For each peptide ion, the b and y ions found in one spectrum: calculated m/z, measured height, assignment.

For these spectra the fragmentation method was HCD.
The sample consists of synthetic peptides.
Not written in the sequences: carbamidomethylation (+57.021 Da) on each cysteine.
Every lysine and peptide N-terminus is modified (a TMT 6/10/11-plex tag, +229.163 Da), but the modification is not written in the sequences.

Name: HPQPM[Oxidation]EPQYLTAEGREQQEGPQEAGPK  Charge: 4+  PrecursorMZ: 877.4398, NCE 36
• 237.17=13 "y2(2+)"
• 265.68=4 "y3(2+)"
• 296.67=17 "b3(2+)"
• 345.20=7 "b4(2+)"
• 367.23=76 "b1"
• 376.28=20 "y1"
• 418.72=18 "b5(2+)"
• 464.28=6 "b2"
• 473.33=50 "y2"
• 478.27=9 "y7(2+)"
• 483.24=30 "b6(2+)"
• 506.78=1 "y8(2+)"
• 530.35=82 "y3"
• 531.77=9 "b7(2+)"
• 592.34=100 "b3"
• 595.79=41 "b8(2+)"
• 601.39=57 "y4"
• 677.33=21 "b9(2+)"
• 689.39=1 "b4"
• 730.43=28 "y5"
• 733.87=5 "b10(2+)"
• 784.39=2 "b11(2+)"
• 836.43=11 "b5"
• 841.94=1 "y13(2+)"
• 848.10=1 "y21(3+)"
• 851.41=2 "b20(3+)"
• 858.49=6 "y6"
• 884.43=2 "b13(2+)"
• 926.44=4 "b22(3+)"
• 934.97=16 "y15(2+)"
• 955.54=9 "y7"
• 965.47=42 "b6"
• 970.49=29 "y16(2+)"
• 972.47=2 "y24(3+)"
• 1021.01=64 "y17(2+)"
• 1055.51=3 "b16(2+)"
• 1077.55=41 "y18(2+)"
• 1119.54=4 "b17(2+)"
• 1141.61=4 "y9"
• 1159.08=30 "y19(2+)"
• 1183.57=7 "b18(2+)"
• 1190.58=6 "b8"
• 1223.11=7 "y20(2+)"
• 1248.09=9 "b19(2+)"
• 1271.64=29 "y21(2+)"
• 1276.61=13 "b20(2+)"
• 1336.16=4 "y22(2+)"
• 1353.65=2 "b9"
• 1466.73=1 "b10"

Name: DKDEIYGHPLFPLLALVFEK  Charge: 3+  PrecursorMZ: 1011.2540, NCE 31
• 345.20=4 "b1"
• 376.28=15 "y1"
• 409.24=3 "b3(2+)"
• 505.32=8 "y2"
• 611.84=3 "b6(2+)"
• 629.90=5 "y9(2+)"
• 640.35=15 "b7(2+)"
• 652.39=31 "y3"
• 708.88=92 "b8(2+)"
• 751.46=26 "y4"
• 757.41=16 "b9(2+)"
• 808.50=9 "y12(2+)"
• 813.95=53 "b10(2+)"
• 817.48=5 "b3"
• 864.54=17 "y5"
• 887.48=100 "b11(2+)"
• 935.58=23 "y6"
• 936.01=4 "b12(2+)"
• 992.55=22 "b13(2+)"
• 1048.66=12 "y7"
• 1049.09=20 "b14(2+)"
• 1084.61=17 "b15(2+)"
• 1141.15=14 "b16(2+)"
• 1190.69=7 "b17(2+)"
• 1258.80=78 "y9"
• 1279.69=14 "b7"
• 1405.87=14 "y10"
• 1416.75=28 "b8"
• 1616.00=20 "y12"

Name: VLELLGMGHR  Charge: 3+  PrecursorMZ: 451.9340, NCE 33
• 175.12=14 "y1"
• 185.10=2 "y3(2+)"
• 279.13=9 "y5(2+)"
• 329.24=10 "b1"
• 335.68=6 "y6(2+)"
• 369.20=25 "y3"
• 442.32=15 "b2"
• 500.24=14 "y4"
• 557.26=100 "y5"
• 571.37=77 "b3"
• 670.35=22 "y6"
• 684.45=67 "b4"
• 783.43=4 "y7"
• 854.55=8 "b6"

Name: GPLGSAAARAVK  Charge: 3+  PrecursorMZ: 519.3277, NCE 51
• 287.19=67 "b1"
• 351.74=2 "y4(2+)"
• 376.28=100 "y1"
• 384.24=13 "b2"
• 387.26=4 "y5(2+)"
• 422.78=2 "y6(2+)"
• 475.34=41 "y2"
• 497.33=24 "b3"
• 501.82=2 "y8(2+)"
• 505.80=11 "b9(2+)"
• 530.33=7 "y9(2+)"
• 541.32=5 "b10(2+)"
• 546.38=47 "y3"
• 554.35=48 "b4"
• 586.87=3 "y10(2+)"
• 635.40=7 "y11(2+)"
• 641.38=58 "b5"
• 712.42=37 "b6"
• 783.46=19 "b7"
• 844.56=3 "y6"
• 854.49=10 "b8"
• 1059.65=7 "y9"

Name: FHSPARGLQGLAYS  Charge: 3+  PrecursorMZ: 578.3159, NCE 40
• 106.05=8 "y1"
• 257.65=3 "b2(2+)"
• 269.11=15 "y2"
• 301.17=4 "b3(2+)"
• 377.24=16 "b1"
• 463.26=4 "b6(2+)"
• 491.77=2 "b7(2+)"
• 514.30=10 "b2"
• 548.32=6 "b8(2+)"
• 601.33=8 "b3"
• 612.35=19 "b9(2+)"
• 640.86=100 "b10(2+)"
• 697.40=52 "b11(2+)"
• 732.92=17 "b12(2+)"
• 769.42=2 "b5"
• 1095.63=1 "b8"
• 1223.68=1 "b9"
• 1280.71=9 "b10"

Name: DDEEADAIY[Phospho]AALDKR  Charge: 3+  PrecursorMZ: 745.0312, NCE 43
• 175.12=34 "y1"
• 266.69=100 "y2(2+)"
• 324.21=10 "y3(2+)"
• 345.20=20 "b1"
• 380.75=3 "y4(2+)"
• 416.27=5 "y5(2+)"
• 451.78=7 "y6(2+)"
• 460.22=36 "b2"
• 532.38=35 "y2"
• 589.27=19 "b3"
• 629.84=3 "y8(2+)"
• 647.40=7 "y3"
• 665.36=15 "y9(2+)"
• 718.31=19 "b4"
• 760.49=4 "y4"
• 789.35=9 "b5"
• 831.52=5 "y5"
• 902.56=8 "y6"
• 904.37=66 "b6"
• 975.41=38 "b7"
• 1029.99=3 "b14(2+)"
• 1088.49=10 "b8"
• 1145.59=5 "y7"
• 1473.60=2 "b11"

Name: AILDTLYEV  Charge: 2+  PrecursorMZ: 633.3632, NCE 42
• 118.09=9 "y1"
• 247.13=2 "y2"
• 301.21=25 "b1"
• 414.29=38 "b2"
• 527.38=24 "b3"
• 642.40=100 "b4"
• 743.45=84 "b5"
• 856.53=22 "b6"
• 1019.60=2 "b7"

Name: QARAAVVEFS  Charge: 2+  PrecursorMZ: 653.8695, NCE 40
• 106.05=8 "y1"
• 253.12=26 "y2"
• 358.23=12 "b1"
• 364.22=31 "b5(2+)"
• 413.76=48 "b6(2+)"
• 429.27=5 "b2"
• 463.29=43 "b7(2+)"
• 527.81=100 "b8(2+)"
• 585.37=4 "b3"
• 601.35=11 "b9(2+)"
• 656.40=2 "b4"
• 727.44=9 "b5"
• 826.51=19 "b6"
• 878.47=1 "y8"
• 925.58=8 "b7"
• 949.51=4 "y9"
• 1054.62=16 "b8"

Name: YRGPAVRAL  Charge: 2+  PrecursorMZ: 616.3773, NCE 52
• 132.10=70 "y1"
• 203.14=37 "y2"
• 342.21=70 "y7(2+)"
• 352.21=26 "b4(2+)"
• 359.24=22 "y3"
• 387.73=33 "b5(2+)"
• 393.23=100 "b1"
• 458.31=11 "y4"
• 515.31=7 "b7(2+)"
• 549.33=41 "b2"
• 606.36=7 "b3"
• 626.40=19 "y6"
• 683.42=56 "y7"
• 703.41=19 "b4"
• 774.45=30 "b5"
• 873.51=52 "b6"

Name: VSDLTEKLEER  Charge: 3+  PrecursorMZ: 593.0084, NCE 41
• 175.12=79 "y1"
• 304.16=78 "y2"
• 329.24=26 "b1"
• 416.27=10 "b2"
• 433.20=6 "y3"
• 452.28=12 "y5(2+)"
• 516.80=4 "y6(2+)"
• 531.30=100 "b3"
• 546.29=9 "y4"
• 567.32=4 "y7(2+)"
• 616.37=44 "b7(2+)"
• 623.86=38 "y8(2+)"
• 644.38=25 "b4"
• 672.91=13 "b8(2+)"
• 681.38=4 "y9(2+)"
• 724.89=21 "y10(2+)"
• 737.43=20 "b9(2+)"
• 745.43=15 "b5"
• 801.95=21 "b10(2+)"
• 874.47=17 "b6"
• 1032.59=4 "y6"
• 1133.64=5 "y7"
• 1246.72=4 "y8"
• 1361.75=1 "y9"
• 1448.78=11 "y10"

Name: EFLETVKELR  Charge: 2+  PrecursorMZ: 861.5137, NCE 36
• 175.12=73 "y1"
• 288.20=100 "y2"
• 359.21=90 "b1"
• 417.25=12 "y3"
• 506.28=66 "b2"
• 619.37=37 "b3"
• 682.41=61 "y9(2+)"
• 717.92=45 "b8(2+)"
• 748.41=65 "b4"
• 774.46=51 "b9(2+)"
• 873.57=16 "y5"
• 974.62=52 "y6"
• 1103.66=55 "y7"
• 1216.75=55 "y8"
• 1305.78=15 "b7"
• 1363.81=90 "y9"
• 1434.82=43 "b8"
• 1547.91=62 "b9"

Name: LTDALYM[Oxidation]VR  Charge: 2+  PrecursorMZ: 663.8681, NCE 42
• 175.12=81 "y1"
• 274.19=26 "y2"
• 343.25=43 "b1"
• 349.19=1 "y5(2+)"
• 421.22=1 "y3"
• 444.30=13 "b2"
• 559.33=100 "b3"
• 630.37=90 "b4"
• 743.45=86 "b5"
• 768.41=4 "y6"
• 906.51=22 "b6"